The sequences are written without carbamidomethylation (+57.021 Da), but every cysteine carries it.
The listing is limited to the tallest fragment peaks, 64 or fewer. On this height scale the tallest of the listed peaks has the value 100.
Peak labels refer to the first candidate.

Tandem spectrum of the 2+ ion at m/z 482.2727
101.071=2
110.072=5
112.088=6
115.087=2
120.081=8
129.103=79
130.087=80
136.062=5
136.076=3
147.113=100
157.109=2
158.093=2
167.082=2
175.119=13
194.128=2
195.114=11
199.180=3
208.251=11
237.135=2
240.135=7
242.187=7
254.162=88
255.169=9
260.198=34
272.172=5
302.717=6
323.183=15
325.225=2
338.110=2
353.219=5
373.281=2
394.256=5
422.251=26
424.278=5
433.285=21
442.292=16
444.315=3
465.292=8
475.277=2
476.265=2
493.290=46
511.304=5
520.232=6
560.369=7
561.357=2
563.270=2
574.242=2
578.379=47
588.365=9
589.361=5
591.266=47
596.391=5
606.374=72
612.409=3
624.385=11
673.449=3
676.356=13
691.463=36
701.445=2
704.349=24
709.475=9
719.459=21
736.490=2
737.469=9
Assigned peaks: 147.113 -> y1, 260.198 -> y2, 373.281 -> y3, 444.315 -> y4, 254.162 -> b2, 520.232 -> b4, 591.266 -> b5, 704.349 -> b6, 129.103 -> y1-H2O, 130.087 -> y1-NH3, 242.187 -> y2-H2O, 612.409 -> y6-H3PO4, 237.135 -> b2-NH3, 323.183 -> b3-H3PO4, 422.251 -> b4-H3PO4, 493.290 -> b5-H3PO4, 574.242 -> b5-NH3, 606.374 -> b6-H3PO4, 719.459 -> b7-H3PO4, 563.270 -> a5, 676.356 -> a6, 433.285 -> parent-H3PO4²⁺, 338.110 -> internal S(ph)VA, 112.088 -> R-NH3 immonium
Plausible peptides:
* RPS(ph)VAIIK, near certain, 99%
Mods: phosphorylation on S3 | Elemental formula: C40H75N12O13P | Theoretical neutral mass: 962.5314 Da | Precursor mass error: -0.6 ppm | Bond coverage: 5 of 7 | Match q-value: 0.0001 | From protein: Translation initiation factor eIF2B subunit delta (NCU01468, Q7RXW3) | Residues: 116-123 | Organism: Neurospora crassa | Precursor neutral mass: 962.531 Da

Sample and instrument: Sample origin: Neurospora crassa. Conditions of this sample: strain: FGSC 2489; genotype: wild type; medium: Vogel's salts, pre-grown on 2% sucrose; treatment: D-xylose; dose: 2 mM; time: 2 minute; extract: IMAC phosphopeptide enrichment. The digest was prepared with trypsin. The data come from Q Exactive.